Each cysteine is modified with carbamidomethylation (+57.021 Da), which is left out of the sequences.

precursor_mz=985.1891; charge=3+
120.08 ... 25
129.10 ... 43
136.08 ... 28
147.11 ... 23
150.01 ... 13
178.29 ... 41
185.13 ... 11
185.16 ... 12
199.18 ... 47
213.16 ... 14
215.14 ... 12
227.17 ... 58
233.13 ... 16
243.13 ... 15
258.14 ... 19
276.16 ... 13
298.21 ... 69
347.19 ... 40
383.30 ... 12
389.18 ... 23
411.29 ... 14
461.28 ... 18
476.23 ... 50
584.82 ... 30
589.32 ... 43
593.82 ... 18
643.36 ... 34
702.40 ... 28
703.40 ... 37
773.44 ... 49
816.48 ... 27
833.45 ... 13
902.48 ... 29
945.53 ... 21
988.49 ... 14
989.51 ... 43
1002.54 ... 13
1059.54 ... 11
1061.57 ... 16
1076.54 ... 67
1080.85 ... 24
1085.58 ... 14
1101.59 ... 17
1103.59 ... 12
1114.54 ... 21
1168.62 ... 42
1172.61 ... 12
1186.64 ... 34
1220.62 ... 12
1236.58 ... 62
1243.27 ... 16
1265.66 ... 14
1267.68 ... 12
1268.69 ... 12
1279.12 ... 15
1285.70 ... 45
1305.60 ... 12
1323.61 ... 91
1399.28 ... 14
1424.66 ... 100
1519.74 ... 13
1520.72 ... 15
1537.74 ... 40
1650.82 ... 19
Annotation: 147.11 (y1 +K), 276.16 (y2 +E), 347.19 (y3 +A), 476.23 (y4 +E), 589.32 (y5 +L), 702.40 (y6 +L), 773.44 (y7 +A), 902.48 (y8 +E), 989.51 (y9 +S), 1076.54 (y10 +S), 1236.58 (y11 +C), 1323.61 (y12 +S), 1424.66 (y13 +T), 1537.74 (y14 +L), 1650.82 (y15 +L), 227.17 (b2 +IL), 298.21 (b3 +A), 411.29 (b4 +L), 703.40 (b6 +YE), 816.48 (b7 +L), 945.53 (b8 +E), 1103.59 (b10 +GT), 129.10 (y1-H2O), 258.14 (y2-H2O), 1305.60 (y12-H2O), 1519.74 (y14-H2O), 1520.72 (y14-NH3), 1085.58 (b10-H2O), 1186.64 (b11-H2O), 1285.70 (b12-H2O), 199.18 (a2), 383.30 (a4), 185.13 (int. LA), 185.16 (int. VL-CO), 213.16 (int. VL), 215.14 (int. LT), 243.13 (int. EL), 461.28 (int. LALY), 136.08 (imm. Y)
Suggested sequence: ILALYELEGTTVLLTSCSSEALLEAEK
Confidence: 0.90
Modifications: only the fixed ones
Chemical formula: C130H217N29O46S
Monoisotopic mass: 2952.5253 Da
Precursor mass error: +6.8 ppm
Share of listed intensity explained: 73%
Bond coverage: 22 of 26
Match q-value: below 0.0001
Protein: Protein mono-ADP-ribosyltransferase PARP14 (PARP14, Q460N5)
Neutral mass: 2952.545 Da
Order taken from the database: Y5-E6, G9-T10, T11-V12

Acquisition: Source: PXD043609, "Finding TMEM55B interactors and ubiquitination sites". Sample origin: Homo sapiens. Sample details: strain: U2OS; material: cells; genotype: overexpression of TMEM55B-GFP; extract: GFP immunoprecipitation, gel bands. The proteins had been digested by trypsin. Spectra were recorded on Orbitrap Fusion Lumos using HCD fragmentation.